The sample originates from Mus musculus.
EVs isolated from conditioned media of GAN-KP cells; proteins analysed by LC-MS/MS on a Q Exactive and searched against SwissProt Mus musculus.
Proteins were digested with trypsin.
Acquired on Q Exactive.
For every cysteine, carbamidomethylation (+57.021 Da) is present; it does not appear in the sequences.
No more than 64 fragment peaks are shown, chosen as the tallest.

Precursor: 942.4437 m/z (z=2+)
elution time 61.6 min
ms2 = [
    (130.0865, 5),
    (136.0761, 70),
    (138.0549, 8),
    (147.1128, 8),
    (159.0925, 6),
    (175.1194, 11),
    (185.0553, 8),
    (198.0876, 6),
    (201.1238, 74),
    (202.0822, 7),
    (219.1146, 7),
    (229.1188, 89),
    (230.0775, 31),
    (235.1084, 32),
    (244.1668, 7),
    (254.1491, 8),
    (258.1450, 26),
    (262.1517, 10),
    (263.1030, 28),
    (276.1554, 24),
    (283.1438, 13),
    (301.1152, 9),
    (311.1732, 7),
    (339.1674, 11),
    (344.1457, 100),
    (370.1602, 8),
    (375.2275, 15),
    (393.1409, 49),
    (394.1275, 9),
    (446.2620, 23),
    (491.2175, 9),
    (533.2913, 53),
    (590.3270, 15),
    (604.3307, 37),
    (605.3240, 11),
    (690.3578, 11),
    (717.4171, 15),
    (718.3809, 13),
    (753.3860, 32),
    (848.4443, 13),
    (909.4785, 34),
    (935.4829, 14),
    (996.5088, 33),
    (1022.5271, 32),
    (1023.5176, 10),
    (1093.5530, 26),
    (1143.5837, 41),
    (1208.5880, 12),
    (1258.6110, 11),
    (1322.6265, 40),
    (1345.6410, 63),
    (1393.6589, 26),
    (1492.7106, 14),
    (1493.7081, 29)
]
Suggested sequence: DLDFANDASSMLASAVEK
How sure: 0.99
Next best: none found
Formula: C79H126N20O31S; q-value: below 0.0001; Source protein: Inositol 1,4,5-trisphosphate-gated calcium channel ITPR3 (Itpr3, P70227); Position in protein: 441-458; Organism: Mus musculus; Order taken from the database: D1-L2
Annotated peaks: 130.09 is y1-NH3; 147.11 is y1; 201.12 is a2; 202.08 is internal-ND-CO; 219.11 is internal-FA; 229.12 is b2; 230.08 is internal-ND; 235.11 is internal-DF-CO; 258.15 is y2-H2O; 263.10 is internal-DF; 276.16 is y2; 301.12 is internal-AND; 344.15 is b3; 375.23 is y3; 446.26 is y4; 491.22 is b4; 533.29 is y5; 604.33 is y6; 717.42 is y7; 848.44 is y8; 935.48 is y9; 1022.53 is y10; 1093.55 is y11; 1208.59 is y12; 1322.63 is y13; 1393.66 is y14